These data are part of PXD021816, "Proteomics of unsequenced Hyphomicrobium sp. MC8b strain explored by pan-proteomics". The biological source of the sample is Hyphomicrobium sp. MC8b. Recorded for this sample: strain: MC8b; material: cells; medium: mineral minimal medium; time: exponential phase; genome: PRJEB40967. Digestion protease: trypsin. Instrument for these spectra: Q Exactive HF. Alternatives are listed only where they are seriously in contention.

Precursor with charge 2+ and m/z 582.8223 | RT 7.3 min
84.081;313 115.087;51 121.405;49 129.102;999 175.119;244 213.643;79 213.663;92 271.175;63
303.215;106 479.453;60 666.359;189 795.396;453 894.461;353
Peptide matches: {"AAKVEAYEKR": "99%"}
Chemical formula: C51H85N15O16 | Monoisotopic mass: 1163.6299 Da | Bond coverage: 5 of 9 | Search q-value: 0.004 | Stretches of unproven order: A1-K3, A6-E8
Assigned peaks:
84.081;313 [Imm-K-17] 115.087;51 [a2] 121.405;49 [none] 129.102;999 [none] 175.119;244 [y1] 213.643;79 [none] 213.663;92 [none] 271.175;63 [b3]
303.215;106 [y2] 479.453;60 [none] 666.359;189 [y5] 795.396;453 [y6] 894.461;353 [y7]